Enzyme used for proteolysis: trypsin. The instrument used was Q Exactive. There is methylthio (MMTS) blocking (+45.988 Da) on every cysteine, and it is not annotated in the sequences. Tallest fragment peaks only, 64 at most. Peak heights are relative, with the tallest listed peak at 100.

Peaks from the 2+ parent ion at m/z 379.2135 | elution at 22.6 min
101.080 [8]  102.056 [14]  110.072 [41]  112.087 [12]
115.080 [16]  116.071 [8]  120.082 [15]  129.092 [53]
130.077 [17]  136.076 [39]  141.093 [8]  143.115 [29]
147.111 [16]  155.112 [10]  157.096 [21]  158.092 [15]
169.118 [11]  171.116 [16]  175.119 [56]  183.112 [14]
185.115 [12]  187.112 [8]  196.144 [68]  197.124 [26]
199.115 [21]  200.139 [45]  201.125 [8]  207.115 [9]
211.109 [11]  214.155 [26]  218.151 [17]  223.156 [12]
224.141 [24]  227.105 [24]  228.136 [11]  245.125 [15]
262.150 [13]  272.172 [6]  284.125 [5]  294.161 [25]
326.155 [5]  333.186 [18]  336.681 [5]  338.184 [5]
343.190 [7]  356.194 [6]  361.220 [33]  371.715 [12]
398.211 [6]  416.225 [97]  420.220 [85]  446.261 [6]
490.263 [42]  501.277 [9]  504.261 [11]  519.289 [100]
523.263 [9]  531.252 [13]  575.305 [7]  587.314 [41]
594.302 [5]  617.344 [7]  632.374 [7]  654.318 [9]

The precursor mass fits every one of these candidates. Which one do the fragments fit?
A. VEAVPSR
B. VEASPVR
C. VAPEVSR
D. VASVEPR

Answer: C

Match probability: 98%
Marked peaks: 102.056 is E immonium; 112.087 is R-NH3 immonium; 158.092 is y1-NH3; 171.116 is b2; 175.119 is y1; 245.125 is y2-NH3; 262.150 is y2; 294.161 is y5++; 361.220 is y3; 490.263 is y4; 587.314 is y5